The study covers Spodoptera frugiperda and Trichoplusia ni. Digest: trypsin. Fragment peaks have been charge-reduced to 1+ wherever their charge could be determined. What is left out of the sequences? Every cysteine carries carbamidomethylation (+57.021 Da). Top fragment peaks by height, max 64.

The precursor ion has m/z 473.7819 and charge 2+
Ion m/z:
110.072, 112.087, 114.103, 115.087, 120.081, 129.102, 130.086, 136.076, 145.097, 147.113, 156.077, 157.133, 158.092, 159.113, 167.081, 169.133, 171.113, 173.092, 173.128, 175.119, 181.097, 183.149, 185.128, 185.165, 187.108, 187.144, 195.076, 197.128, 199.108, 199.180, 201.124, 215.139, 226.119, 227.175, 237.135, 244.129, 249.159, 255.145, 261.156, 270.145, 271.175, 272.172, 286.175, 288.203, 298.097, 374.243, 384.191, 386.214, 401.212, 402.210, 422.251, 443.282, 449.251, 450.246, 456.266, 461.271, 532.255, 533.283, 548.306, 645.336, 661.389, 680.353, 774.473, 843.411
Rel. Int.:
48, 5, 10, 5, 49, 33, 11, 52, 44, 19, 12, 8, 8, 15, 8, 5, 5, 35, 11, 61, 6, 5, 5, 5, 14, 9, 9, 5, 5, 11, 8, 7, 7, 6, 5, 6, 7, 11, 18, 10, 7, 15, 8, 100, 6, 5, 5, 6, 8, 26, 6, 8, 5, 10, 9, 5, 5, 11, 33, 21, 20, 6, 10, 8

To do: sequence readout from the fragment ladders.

The neutral mass calculated from the precursor m/z 473.7819 and charge 2+ is 945.549 Da.

Starting from water plus a proton (19.018), the y series reads from the C-terminus:
y1 147.113: +128.095 = K
y2 261.156: +114.043 = N
y3 374.243: +113.087 = L/I
y4 461.271: +87.028 = S
y5 548.306: +87.035 = S
y6 661.389: +113.083 = L/I
y7 774.473: +113.084 = L/I
What is left from the last y ion to MH+: 172.08 = a gap consistent with A + T

b ions read from the N-terminal end; the starting point is a proton (1.007):
b2 173.092: +172.085 = a gap consistent with A + T
b3 286.175: +113.083 = L/I

Result: <172.085>LLSSLNK, incomplete where a mass is shown. I and L are not distinguished.

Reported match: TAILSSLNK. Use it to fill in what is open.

Gap 172.085 -> TA (172.085)
Calculated mass 945.549 Da; observed 945.549 Da.

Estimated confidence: very strong
Annotation:
129.102 → y(1)-H2O
130.086 → y(1)-NH3
145.097 → a(2)
147.113 → y(1)
173.092 → b(2)
244.129 → y(2)-NH3
261.156 → y(2)
286.175 → b(3)
374.243 → y(3)
461.271 → y(4)
548.306 → y(5)
661.389 → y(6)
774.473 → y(7)